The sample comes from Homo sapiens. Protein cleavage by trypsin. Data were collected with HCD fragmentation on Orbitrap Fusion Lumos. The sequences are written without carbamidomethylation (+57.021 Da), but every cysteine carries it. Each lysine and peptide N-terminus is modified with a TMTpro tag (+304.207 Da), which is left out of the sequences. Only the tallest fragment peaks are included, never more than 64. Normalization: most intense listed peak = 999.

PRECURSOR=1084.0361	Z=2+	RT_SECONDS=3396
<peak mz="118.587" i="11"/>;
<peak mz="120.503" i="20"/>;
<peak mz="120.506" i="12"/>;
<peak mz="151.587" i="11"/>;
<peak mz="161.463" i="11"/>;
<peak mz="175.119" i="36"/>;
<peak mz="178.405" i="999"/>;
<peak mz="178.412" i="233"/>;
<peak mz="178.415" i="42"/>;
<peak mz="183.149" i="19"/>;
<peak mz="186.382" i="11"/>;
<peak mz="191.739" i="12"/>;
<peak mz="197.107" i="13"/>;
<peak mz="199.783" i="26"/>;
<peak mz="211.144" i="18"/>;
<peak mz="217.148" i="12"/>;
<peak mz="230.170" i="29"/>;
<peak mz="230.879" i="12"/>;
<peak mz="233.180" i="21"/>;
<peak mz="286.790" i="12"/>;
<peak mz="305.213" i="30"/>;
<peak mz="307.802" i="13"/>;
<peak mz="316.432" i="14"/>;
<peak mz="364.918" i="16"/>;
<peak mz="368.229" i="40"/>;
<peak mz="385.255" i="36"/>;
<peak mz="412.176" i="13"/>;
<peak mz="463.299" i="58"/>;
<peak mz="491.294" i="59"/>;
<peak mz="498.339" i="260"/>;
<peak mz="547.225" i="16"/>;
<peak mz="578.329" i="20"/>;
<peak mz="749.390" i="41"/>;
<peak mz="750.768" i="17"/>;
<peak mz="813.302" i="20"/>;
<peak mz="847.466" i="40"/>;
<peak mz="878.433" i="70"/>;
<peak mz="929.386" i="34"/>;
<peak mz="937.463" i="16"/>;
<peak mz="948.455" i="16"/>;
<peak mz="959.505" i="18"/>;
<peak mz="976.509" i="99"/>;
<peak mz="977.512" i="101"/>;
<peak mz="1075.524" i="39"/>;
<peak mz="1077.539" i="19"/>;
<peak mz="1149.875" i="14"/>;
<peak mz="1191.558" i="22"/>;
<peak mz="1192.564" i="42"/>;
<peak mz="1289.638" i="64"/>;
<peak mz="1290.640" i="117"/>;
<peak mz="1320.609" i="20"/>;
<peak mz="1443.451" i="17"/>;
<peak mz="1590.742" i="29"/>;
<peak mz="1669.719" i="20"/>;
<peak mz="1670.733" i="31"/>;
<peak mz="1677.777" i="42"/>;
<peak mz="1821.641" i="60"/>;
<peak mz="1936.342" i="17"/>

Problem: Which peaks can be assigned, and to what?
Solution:
y1 +R: 175.119
y3 +PL: 385.255
y4 +L: 498.339
y7 +FSD: 847.466
y8 +E: 976.509
y11 +PTD: 1289.638
b1 +W: 491.294
b2 +S: 578.329
b4 +GN: 749.390
b5 +E: 878.433
b8 +PTD: 1191.558
b9 +E: 1320.609
b12 +FSD: 1669.719
y3-17: 368.229
a1: 463.299
precursor-17^2+: 1075.524
tag ion: 305.213
y8 isotope: 977.512
b12 isotope: 1670.733

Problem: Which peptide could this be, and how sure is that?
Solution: WSGNEPTDEFSDLPLR
Assignment confidence: 0.99

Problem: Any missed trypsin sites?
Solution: Count: 0.

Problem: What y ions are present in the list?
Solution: y1, y3, y4, y7, y8 and y11.